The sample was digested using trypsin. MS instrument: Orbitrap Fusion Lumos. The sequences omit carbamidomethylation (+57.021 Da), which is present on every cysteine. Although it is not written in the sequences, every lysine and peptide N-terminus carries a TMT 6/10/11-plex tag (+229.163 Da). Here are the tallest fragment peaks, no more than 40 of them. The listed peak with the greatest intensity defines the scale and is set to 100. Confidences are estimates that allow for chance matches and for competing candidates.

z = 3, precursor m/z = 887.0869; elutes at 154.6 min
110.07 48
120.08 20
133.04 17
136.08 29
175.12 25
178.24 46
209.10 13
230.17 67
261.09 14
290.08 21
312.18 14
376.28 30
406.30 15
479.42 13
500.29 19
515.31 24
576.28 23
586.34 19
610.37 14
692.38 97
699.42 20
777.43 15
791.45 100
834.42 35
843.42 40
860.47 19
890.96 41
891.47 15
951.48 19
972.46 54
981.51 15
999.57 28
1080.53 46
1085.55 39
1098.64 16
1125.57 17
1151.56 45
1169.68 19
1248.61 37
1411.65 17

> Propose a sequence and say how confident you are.
FSLDVCEAMEYLEGNNFVHR, 99%

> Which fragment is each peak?
imm. H = 110.07 | imm. F = 120.08 | imm. C(cam) = 133.04 | imm. Y = 136.08 | y(1) = 175.12 | intact tag = 230.17 | ME internal = 261.09 | CE internal = 290.08 | y(2) = 312.18 | b(4) = 692.38 | b(5) = 791.45 | y(7) = 843.42 | b(6) = 951.48 | y(8) = 972.46 | b(7) = 1080.53 | y(9) = 1085.55 | b(8) = 1151.56 | y(10) = 1248.61 | b(10) = 1411.65
Probably mixed in: VADALTQAVAHM[Oxidation]DDLPTAM[Oxidation]SALSDLHAYK, 4+, precursor 887.21. Ions: y(1) = 376.28 | b(3) = 515.31 | b(4) = 586.34 | y(3) = 610.37 | b(5) = 699.42 | b(8) = 999.57 | b(9) = 1098.64 | b(10) = 1169.68